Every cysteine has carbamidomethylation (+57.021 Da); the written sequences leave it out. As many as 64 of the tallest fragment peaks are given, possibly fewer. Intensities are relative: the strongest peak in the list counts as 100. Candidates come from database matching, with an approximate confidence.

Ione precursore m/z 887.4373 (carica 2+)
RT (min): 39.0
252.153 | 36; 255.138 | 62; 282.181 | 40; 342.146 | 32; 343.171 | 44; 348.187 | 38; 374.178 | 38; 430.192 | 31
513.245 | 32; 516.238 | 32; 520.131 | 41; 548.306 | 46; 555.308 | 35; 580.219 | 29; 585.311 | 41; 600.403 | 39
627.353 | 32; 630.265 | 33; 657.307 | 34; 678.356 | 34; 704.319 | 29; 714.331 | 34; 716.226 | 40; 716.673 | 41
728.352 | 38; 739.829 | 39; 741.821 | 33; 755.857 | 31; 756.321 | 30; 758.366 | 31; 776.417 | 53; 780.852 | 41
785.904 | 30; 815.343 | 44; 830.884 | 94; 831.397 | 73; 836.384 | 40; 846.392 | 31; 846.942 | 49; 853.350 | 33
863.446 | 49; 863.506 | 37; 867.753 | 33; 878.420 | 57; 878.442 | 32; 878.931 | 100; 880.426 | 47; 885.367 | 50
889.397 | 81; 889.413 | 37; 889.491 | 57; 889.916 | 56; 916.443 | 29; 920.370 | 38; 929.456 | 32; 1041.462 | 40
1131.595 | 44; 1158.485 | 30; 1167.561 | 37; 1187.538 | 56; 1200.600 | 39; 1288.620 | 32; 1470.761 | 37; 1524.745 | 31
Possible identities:
1. LHDFQDEIVENSVTK (99%)
Monoisotopic mass: 1772.8581 Da
Error: +1.1 ppm
Share of listed intensity explained: 20%
Backbone bonds with an ion: 7 of 14
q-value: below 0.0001
Protein's organism: Homo sapiens
Observed mass: 1772.860 Da
Residues the ladder does not order: H2-F4, Q5-D6, V9-E10, N11-S12, V13-K15
Fragment annotation:
- precursor-NH3++, 878.931
- y14++, 830.884
- y8+, 889.491
- y7+, 776.417
- b7+, 885.367
- y5+, 548.306
- b12++, 714.331
- b4+, 513.245
- precursor-H2O++, 878.442
- b6+, 756.321

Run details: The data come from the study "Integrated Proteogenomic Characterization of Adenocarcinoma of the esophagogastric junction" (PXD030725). organism=Homo sapiens. Recorded for this sample: material: esophagogastric junction tissue. The digest was prepared with trypsin. The instrument was autoflex.